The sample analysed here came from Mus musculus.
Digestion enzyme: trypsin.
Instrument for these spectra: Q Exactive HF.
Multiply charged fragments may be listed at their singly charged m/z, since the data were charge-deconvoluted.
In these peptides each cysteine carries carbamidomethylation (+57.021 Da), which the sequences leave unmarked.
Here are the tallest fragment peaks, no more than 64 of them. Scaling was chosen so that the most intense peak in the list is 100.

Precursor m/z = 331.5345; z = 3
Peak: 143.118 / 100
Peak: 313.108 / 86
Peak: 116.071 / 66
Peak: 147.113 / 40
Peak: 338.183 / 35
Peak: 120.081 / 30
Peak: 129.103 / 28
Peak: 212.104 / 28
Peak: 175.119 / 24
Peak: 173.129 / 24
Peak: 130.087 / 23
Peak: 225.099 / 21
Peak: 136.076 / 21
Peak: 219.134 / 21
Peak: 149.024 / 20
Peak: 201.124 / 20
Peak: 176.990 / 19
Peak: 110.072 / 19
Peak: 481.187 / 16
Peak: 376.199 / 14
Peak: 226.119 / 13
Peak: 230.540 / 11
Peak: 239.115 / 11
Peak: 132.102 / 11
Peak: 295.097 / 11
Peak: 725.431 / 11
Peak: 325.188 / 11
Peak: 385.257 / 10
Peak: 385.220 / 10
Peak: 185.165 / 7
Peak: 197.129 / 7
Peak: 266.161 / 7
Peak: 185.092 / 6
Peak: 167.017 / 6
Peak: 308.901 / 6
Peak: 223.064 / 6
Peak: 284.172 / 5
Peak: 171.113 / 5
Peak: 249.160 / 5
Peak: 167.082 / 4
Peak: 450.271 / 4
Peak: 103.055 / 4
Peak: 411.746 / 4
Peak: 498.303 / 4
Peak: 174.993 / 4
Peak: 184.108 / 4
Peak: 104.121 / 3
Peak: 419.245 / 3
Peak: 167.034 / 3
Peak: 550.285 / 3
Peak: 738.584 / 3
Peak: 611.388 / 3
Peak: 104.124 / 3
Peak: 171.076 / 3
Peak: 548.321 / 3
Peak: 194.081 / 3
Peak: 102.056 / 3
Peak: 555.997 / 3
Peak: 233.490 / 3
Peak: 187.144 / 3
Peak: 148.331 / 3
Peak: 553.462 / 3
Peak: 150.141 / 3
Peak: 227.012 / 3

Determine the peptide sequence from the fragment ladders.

Neutral precursor mass: 991.582 Da, from m/z 331.5345 at charge 3+.

The y series is read from the C-terminus and starts from water plus a proton (19.018):
y1 147.113: +128.095 = K
y2 284.172: +137.059 = H
y3 385.220: +101.048 = T
y4 498.303: +113.083 = L/I
y5 611.388: +113.085 = L/I
y6 725.431: +114.043 = N
From: last y ion; to: whole peptide (MH+); difference: 267.16 = a gap of unknown composition

Putting the steps together: (267.16 Da)NLLTHK. This is not a full sequence. Any L could be I.

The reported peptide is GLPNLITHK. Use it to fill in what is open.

267.16 = GLP (calculated 267.158)
Peptide mass: 991.581 Da (calculated).

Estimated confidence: 99%
Labelled peaks: y1 147.113; y2 284.172; y3 385.220; y4 498.303; y5 611.388; y6 725.431; y7++ 411.746; b2 171.113; y1-H2O 129.103; y1-NH3 130.087; y2-H2O 266.161; y3-H2O++ 184.108; a2 143.118; internal-LPN 325.188; immonium H 110.072